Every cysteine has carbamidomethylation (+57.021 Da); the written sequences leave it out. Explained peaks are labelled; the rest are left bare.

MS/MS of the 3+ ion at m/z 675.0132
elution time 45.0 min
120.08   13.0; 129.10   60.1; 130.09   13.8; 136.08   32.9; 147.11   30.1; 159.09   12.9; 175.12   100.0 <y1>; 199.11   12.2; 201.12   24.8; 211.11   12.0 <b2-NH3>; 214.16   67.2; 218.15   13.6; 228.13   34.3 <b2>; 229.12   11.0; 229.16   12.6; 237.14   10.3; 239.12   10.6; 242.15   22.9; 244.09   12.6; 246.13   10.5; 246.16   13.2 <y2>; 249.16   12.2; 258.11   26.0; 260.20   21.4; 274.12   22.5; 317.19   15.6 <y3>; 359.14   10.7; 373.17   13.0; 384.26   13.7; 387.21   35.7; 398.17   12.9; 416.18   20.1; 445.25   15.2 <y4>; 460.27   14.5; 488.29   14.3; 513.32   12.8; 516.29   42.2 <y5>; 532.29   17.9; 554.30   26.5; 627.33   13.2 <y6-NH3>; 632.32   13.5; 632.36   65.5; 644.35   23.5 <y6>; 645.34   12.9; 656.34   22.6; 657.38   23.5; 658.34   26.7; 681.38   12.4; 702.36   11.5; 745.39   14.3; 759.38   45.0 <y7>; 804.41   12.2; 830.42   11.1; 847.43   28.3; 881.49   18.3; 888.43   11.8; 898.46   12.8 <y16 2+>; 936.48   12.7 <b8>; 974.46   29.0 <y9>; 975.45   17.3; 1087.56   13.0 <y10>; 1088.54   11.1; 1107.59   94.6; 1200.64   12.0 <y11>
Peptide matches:
* VQEQ(deam)VHTLLSQDQAQAAR (55%)
* VQEQVHTLLSQ(deam)DQAQAAR (40%)
The site of the modification is ambiguous.
Protein match: Cytoskeleton-associated protein 4 (CKAP4, Q07065) | Organism: Homo sapiens

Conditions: Sampled organism(s): Homo sapiens. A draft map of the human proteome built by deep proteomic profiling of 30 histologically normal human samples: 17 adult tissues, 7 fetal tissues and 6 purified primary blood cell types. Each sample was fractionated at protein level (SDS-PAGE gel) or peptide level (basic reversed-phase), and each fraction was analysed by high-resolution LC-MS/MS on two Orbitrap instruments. Sample conditions: clinical group: histologically normal; time: fetal; material: liver; extract: basic reversed-phase peptide fractionation; method: basic reversed-phase fractionation, LTQ Orbitrap Elite; fraction: 08. Cleaved with trypsin. MS2 fragmentation method: HCD.